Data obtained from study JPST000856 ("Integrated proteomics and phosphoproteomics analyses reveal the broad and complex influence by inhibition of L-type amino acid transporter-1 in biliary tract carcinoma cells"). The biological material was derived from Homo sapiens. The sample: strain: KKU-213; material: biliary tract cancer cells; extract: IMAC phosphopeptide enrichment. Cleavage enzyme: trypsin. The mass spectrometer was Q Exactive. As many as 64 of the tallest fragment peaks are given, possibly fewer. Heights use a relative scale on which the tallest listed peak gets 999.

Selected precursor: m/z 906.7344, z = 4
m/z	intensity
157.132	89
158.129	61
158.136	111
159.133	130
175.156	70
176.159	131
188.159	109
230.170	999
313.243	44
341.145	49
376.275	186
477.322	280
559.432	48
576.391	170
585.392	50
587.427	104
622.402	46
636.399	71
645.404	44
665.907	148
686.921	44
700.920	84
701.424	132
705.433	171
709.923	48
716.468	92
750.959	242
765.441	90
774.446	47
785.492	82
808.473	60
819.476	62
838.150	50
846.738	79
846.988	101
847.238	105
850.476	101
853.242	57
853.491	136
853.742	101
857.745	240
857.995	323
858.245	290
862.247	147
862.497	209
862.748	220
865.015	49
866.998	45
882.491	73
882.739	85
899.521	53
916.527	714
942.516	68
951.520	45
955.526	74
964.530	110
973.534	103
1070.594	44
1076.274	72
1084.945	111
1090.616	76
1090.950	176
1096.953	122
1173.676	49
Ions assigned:
230.17 → intact tag
341.15 → int. PNE
376.28 → y1+
477.32 → y2+
559.43 → a1+
576.39 → y3+
585.39 → int. VAGK[+229.1629]
587.43 → b1+
636.40 → b5-H3PO4++
665.91 → y8++
700.92 → b6-H3PO4++
701.42 → y9++
705.43 → y4+
716.47 → b2+
750.96 → y10++
765.44 → b7-H3PO4++
785.49 → b3-H3PO4+
808.47 → y11++
819.48 → y5+
865.02 → y12++
916.53 → y6+
Potential peptides:
#1 [+229.1629]-K[+229.1629]ES[+79.9663]K[+229.1629]EEETS[+79.9663]IDVAGK[+229.1629]PNEVTK[+229.1629]: fair, 75%
#2 [+229.1629]-K[+229.1629]ES[+79.9663]K[+229.1629]EEET[+79.9663]SIDVAGK[+229.1629]PNEVTK[+229.1629]: speculative, 15%
#3 [+229.1629]-K[+229.1629]ESK[+229.1629]EEET[+79.9663]S[+79.9663]IDVAGK[+229.1629]PNEVTK[+229.1629]: speculative, 10%
These differ only in where the modification sits.
Source protein: Monocarboxylate transporter 1 (SLC16A1, P53985)
Location: 459-479
Species: Homo sapiens
Observed mass: 3622.908 Da